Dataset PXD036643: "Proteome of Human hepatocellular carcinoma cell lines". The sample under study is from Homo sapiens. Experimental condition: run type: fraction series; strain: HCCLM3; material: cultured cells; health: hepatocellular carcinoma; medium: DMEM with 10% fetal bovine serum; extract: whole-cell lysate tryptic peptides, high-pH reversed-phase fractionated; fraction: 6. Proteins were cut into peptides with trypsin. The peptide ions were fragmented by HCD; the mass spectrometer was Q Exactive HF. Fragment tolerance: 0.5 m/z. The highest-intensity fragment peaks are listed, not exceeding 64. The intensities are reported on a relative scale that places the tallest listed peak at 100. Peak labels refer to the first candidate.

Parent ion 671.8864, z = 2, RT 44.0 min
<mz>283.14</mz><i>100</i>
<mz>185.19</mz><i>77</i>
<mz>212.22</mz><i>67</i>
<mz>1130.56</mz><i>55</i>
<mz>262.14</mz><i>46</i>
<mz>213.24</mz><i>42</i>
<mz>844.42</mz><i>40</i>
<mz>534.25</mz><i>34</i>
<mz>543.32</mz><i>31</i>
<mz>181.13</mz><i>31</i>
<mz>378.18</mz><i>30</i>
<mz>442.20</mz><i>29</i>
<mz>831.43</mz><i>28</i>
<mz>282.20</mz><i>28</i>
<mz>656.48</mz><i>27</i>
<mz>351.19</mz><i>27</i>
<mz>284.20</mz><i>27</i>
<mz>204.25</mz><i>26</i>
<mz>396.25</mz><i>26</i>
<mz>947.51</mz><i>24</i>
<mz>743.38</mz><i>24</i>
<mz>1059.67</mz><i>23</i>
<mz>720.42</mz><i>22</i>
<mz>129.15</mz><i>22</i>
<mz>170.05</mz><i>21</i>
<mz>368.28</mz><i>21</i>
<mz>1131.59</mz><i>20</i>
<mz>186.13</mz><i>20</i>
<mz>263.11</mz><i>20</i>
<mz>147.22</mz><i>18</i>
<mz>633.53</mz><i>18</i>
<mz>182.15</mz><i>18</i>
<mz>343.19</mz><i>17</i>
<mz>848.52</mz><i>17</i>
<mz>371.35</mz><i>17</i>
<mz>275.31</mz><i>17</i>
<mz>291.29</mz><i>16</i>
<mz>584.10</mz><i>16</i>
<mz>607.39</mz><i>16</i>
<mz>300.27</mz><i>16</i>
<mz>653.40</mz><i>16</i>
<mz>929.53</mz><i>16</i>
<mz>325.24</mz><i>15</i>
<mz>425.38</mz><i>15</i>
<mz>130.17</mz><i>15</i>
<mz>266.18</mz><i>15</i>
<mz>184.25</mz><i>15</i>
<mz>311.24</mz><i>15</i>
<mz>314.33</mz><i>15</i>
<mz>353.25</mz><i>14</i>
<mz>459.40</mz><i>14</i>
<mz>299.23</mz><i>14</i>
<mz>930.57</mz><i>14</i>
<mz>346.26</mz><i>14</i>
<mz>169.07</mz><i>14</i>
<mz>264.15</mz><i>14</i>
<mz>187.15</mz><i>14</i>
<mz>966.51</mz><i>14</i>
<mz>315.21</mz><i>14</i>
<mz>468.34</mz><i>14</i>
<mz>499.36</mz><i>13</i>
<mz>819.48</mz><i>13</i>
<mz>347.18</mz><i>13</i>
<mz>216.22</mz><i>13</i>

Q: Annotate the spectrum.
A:
185.19: a2
266.18: b3-H2O
343.19: a4
353.25: b4-H2O
371.35: b4
442.20: y4
499.36: b5
543.32: y5
656.48: y6
743.38: y7
844.42: y8
1059.67: y10
1130.56: y11
1131.59: y11+i

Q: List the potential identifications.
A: VLASQTSLTPLGR (high)

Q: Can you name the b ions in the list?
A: b4 and b5.

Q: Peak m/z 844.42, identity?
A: The annotation at m/z 844.42 is y8, which stands for the last 8 residues (TSLTPLGR), charge 1+.

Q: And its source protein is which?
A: Syntaxin-binding protein 4 (STXBP4, Q6ZWJ1), residues 457 to 469.

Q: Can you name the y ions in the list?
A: y4, y5, y6, y7, y8, y10 and y11.